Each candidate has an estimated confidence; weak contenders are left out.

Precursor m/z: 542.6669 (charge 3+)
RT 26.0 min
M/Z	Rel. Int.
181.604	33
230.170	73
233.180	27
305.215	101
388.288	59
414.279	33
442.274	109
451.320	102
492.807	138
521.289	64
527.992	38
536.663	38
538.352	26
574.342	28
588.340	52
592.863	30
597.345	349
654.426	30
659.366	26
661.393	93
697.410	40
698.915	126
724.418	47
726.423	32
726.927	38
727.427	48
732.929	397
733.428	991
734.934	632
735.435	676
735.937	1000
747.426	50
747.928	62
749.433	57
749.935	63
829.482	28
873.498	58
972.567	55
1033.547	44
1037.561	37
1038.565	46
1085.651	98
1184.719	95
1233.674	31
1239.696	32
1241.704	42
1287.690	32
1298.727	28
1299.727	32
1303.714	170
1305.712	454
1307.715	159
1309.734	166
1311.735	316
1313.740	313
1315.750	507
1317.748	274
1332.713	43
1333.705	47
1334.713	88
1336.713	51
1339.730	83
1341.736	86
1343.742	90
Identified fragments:
| m/z | ion |
|---|---|
| 451.320 | y1 +K(+304.21) |
| 659.366 | y3 +GE(+21.98) |
| 873.498 | y5 +TL |
| 972.567 | y6 +V |
| 1085.651 | y7 +L |
| 1184.719 | y8 +V |
| 592.863 | y8(2+) |
| 442.274 | b1 +(+304.21)-H |
| 654.426 | b3 +VL |
| 588.340 | b8(2+) |
| 414.279 | a1 |
| 536.663 | prec-H2O(3+) |
| 305.215 | cleaved tag |
Peptide: (+304.21)-HVLVTLGEK(+304.21) with a sodium ion in place of a proton (+21.982 Da); the site is not settled
Match confidence: possible
Precursor neutral mass: 1624.979 Da

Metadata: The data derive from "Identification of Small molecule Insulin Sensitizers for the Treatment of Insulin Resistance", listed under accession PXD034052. The sample comes from Mus musculus. Recorded for this sample: multiplex: pooled TMTpro-16plex channels of mixed experimental conditions. The peptides come from proteins digested with trypsin. The fragmentation method was HCD, and the measurements were made on Orbitrap Eclipse.